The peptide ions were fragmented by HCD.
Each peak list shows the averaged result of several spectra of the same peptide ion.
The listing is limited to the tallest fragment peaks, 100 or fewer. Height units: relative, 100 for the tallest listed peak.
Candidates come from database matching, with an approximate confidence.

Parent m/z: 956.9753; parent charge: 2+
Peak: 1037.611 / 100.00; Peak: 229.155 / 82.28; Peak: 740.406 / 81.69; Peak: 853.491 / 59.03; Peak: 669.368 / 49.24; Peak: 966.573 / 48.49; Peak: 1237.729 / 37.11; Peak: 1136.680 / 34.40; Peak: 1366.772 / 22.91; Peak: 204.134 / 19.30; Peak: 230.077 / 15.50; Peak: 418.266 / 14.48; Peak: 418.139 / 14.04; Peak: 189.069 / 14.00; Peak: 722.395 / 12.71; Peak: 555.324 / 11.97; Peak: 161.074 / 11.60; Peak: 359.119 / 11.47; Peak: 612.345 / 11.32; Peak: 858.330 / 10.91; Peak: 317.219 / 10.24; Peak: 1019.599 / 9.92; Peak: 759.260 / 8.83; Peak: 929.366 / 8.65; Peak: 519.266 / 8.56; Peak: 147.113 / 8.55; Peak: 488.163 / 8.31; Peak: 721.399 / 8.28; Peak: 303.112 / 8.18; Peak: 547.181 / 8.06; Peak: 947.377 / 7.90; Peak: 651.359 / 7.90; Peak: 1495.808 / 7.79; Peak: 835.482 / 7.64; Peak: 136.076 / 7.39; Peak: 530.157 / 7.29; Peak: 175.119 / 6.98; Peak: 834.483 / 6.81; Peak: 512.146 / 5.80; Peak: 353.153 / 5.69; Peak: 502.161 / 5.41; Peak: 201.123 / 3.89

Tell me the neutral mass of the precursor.
Mass (neutral) 1911.936 Da, computed as (m/z − 1.00728) × 2.

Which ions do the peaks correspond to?
y1 +K (147.11), y2 +G (204.13), y3 +L (317.22), y4 +T (418.27), y5 +H (555.32), y6 +G (612.35), y7 +G (669.37), y8 +A (740.41), y9 +I (853.49), y10 +L (966.57), y11 +A (1037.61), y12 +V (1136.68), y13 +T (1237.73), y14 +E (1366.77), y15 +E (1495.81), b2 +GM (189.07), b3 +N (303.11), b4 +D (418.14), b5 +E (547.18), b9 (947.38), y7-H2O (651.36), y8-H2O (722.40), y9-H2O (835.48), y11-H2O (1019.60), b5-NH3 (530.16), b7-H2O (759.26), b8-H2O (858.33), b9-H2O (929.37), a2 (161.07), internal-TV (201.12), internal-ND (230.08), internal-GGHT (353.15), internal-NDE (359.12), internal-NDEE (488.16)

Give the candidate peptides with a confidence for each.
- GMNDEETVALIAGGHTLGK (prob. 99%)

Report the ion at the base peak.
You are looking at y11 at m/z 1037.611, which corresponds to the last 11 residues (ALIAGGHTLGK), charge 1+.

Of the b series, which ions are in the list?
b2, b3, b4, b5 and b9.

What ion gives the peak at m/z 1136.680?
Assignment for m/z 1136.680: y12, i.e. the last 12 residues (VALIAGGHTLGK), charge 1+.